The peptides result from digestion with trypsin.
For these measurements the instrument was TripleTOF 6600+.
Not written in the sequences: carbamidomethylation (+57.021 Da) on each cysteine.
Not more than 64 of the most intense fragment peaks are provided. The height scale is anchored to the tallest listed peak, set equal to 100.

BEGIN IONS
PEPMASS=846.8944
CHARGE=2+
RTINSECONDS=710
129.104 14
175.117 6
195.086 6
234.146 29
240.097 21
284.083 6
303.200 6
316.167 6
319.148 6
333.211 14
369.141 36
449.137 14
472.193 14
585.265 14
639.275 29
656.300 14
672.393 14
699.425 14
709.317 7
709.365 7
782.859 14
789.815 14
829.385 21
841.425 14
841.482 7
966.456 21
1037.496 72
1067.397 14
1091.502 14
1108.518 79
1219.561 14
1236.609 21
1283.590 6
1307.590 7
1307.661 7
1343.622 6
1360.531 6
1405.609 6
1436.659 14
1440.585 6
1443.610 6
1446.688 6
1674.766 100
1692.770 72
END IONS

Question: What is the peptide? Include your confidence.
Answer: QQEAQAANDEFQVSK
Confidence: near certain

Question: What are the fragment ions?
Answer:
234.146 y2
333.211 y3
966.456 y8
1037.496 y9
1108.518 y10
1236.609 y11
1436.659 y13
782.859 y14²⁺
585.265 b5
656.300 b6
129.104 y1-H2O
1091.502 y10-NH3
1219.561 y11-NH3
240.097 b2-NH3
369.141 b3-NH3
639.275 b6-NH3
709.317 b7-H2O

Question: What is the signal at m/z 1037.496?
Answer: Identity of m/z 1037.496: y9 - the last 9 residues (ANDEFQVSK), charge 1+.